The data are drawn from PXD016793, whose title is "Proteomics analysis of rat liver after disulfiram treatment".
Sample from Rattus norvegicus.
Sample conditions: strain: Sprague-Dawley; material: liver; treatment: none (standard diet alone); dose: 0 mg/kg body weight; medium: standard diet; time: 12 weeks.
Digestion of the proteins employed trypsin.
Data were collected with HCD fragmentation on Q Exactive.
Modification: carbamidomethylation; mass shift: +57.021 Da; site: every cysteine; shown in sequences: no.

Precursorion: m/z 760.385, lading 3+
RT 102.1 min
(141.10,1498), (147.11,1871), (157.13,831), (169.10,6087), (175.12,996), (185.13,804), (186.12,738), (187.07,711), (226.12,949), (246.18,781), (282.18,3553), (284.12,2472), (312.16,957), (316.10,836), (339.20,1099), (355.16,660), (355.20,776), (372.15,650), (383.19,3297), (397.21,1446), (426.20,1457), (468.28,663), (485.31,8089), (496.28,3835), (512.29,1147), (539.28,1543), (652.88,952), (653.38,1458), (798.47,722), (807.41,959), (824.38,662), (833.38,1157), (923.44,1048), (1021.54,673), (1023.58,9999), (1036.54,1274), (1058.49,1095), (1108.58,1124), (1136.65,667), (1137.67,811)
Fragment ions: 147.11 is y_1 +K, 355.20 is y_3 +AH, 807.41 is y_7, 1021.54 is y_9 +TL, 1108.58 is y_10 +S, 833.38 is b_8, 1058.49 is b_11 +PGA
Peptide: AAD(-h2o)HVEDLPGALSTLSDLHAHK [15%] / AADHVED(-h2o)LPGALSTLSDLHAHK [15%]
The peaks do not settle the modification site.